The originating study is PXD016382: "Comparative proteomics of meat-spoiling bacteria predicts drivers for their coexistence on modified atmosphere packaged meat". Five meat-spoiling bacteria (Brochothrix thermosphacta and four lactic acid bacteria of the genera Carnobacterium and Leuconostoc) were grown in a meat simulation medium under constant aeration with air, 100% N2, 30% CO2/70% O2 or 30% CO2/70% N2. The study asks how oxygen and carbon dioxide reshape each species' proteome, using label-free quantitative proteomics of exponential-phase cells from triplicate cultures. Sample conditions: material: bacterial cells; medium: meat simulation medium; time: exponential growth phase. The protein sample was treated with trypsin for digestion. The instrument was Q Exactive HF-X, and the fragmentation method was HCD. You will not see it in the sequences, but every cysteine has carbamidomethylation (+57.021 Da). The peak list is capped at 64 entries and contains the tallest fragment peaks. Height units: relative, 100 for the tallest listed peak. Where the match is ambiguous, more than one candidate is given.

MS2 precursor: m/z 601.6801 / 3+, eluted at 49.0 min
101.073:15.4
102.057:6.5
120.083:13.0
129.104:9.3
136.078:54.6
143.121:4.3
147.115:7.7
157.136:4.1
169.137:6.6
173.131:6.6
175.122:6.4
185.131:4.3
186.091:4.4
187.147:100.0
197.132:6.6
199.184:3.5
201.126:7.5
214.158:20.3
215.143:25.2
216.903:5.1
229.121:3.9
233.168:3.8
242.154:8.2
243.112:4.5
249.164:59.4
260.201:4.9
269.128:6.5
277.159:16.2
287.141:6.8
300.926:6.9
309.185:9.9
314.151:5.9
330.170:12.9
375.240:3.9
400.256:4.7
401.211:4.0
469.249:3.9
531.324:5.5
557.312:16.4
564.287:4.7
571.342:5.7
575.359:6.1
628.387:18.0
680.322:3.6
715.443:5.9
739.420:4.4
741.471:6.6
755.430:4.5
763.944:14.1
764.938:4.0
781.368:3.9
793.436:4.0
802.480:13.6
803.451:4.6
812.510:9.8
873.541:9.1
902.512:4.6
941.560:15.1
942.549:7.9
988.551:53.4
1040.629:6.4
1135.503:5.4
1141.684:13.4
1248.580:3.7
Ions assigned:
imm E 102.057
imm Y 136.078
y1 175.122
a2 249.164
int. ANT-H2O 269.128
b2 277.159
int. ANT 287.141
y10++ 571.342
y5 628.387
y6 741.471
y14-NH3++ 755.430
y14++ 763.944
y7 812.510
y8 941.560
y9 1040.629
y10 1141.684
ID: YIANTVTVEALPDKLR, probability 0.99
Modified residues: none; Formula: C81H135N21O25; Bonds covered: 8 of 15; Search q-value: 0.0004; Observed mass: 1802.018 Da; Order not fixed by the main ion series: Y1-I2, A3-V6, P12-L15
Apparently also in the isolation window: TIDASLAAEALK (2+, m/z 601.85): y1 147.115, b2 215.143, y2 260.201, b3 330.170, b4 401.211, y5 531.324, y7 715.443, y8 802.480, y10 988.551